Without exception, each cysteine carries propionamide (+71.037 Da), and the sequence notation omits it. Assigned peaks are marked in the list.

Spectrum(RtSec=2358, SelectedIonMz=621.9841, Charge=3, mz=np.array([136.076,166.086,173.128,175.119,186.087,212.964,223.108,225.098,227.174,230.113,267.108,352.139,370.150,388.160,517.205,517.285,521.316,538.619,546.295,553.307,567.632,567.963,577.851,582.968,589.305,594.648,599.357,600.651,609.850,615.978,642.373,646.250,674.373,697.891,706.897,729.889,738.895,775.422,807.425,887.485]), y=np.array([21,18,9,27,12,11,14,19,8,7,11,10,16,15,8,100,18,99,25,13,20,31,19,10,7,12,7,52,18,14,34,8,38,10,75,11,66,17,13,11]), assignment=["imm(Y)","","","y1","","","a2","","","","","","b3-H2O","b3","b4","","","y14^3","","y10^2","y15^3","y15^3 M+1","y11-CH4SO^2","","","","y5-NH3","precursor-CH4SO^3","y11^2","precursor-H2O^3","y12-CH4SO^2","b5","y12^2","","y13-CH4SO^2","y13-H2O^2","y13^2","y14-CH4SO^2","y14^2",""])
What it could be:
  YSHEEIAM[Oxidation]ATVTALRR: 90%
Chemical formula: C79H130N24O26S | Theoretical neutral mass: 1862.9309 Da | Error: -0.2 ppm | Share of listed intensity explained: 68% | From protein: Fructose-bisphosphate aldolase (ALDOA, A0ABI0NJ70) | Organism: Bos taurus | Neutral mass: 1862.930 Da | Order not shown by the fragments: A7-R15

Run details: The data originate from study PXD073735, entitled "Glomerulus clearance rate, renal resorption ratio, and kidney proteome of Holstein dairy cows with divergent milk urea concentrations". Organism of origin: Bos taurus. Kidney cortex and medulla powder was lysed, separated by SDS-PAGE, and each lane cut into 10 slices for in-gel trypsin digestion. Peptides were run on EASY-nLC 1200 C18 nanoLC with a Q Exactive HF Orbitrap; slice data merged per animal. Protein digestion was performed with trypsin. MS instrument: Q Exactive HF.